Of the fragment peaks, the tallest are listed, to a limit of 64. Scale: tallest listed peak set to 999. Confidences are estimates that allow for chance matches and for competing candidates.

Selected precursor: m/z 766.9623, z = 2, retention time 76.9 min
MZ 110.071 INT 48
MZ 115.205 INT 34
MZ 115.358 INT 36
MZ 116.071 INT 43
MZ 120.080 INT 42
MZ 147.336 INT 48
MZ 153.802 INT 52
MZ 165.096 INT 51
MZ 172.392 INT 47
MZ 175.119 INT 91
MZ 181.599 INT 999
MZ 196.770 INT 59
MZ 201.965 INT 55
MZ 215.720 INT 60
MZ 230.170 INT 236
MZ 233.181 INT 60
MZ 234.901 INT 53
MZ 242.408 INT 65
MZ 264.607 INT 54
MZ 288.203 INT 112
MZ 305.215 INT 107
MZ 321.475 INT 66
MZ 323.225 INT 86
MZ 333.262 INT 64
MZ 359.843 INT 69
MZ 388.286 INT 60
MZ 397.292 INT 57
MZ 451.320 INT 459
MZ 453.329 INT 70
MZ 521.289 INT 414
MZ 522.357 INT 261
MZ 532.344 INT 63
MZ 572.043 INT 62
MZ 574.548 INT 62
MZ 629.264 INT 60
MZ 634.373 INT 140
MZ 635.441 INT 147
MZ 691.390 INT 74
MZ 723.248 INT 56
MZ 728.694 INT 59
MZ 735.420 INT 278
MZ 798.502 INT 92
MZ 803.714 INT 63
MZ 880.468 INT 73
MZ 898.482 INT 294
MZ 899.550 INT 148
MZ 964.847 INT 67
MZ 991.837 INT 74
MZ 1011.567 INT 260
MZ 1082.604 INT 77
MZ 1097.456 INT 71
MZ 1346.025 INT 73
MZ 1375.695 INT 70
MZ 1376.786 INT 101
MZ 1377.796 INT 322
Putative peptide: (+304.21)-TDITYLAK(+304.21)
P(correct): 99%
Modified residues: a TMTpro tag on the N-terminus and a TMTpro tag on K8; Chemical formula: C58[13C]14H119N11[15N]4O20; Calculated mass: 1531.9107 Da; Precursor mass error: -0.4 ppm; Intensity explained: 41%; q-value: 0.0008; Source protein: Alanine--glyoxylate aminotransferase (Agxt, O35423); Residues: 264-271; Organism: Mus musculus; Observed mass: 1531.910 Da; Peptide ends: one end was not made by the enzyme; Residues whose order the peaks leave open: T1-D2
What each peak is: whole tag = 305.215 | y1 = 451.320 | b2 = 521.289 | y2 = 522.357 | b3 = 634.373 | y3 = 635.441 | b4 = 735.420 | y4 = 798.502 | b5-H2O = 880.468 | b5 = 898.482 | y5 = 899.550 | b6 = 1011.567 | b7 = 1082.604

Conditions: The origin of the sample is Mus musculus. Conditions of this sample: material: liver; mixed channels: liver from 8 mouse strains (129S1/SvImJ, A/J, C57BL/6J, CAST/EiJ, NOD/ShiLtJ, NZO/HlLtJ, PWK/PhJ, WSB/EiJ). Peptides were generated by digestion with trypsin. MS instrument: Orbitrap Eclipse | fragmentation: HCD.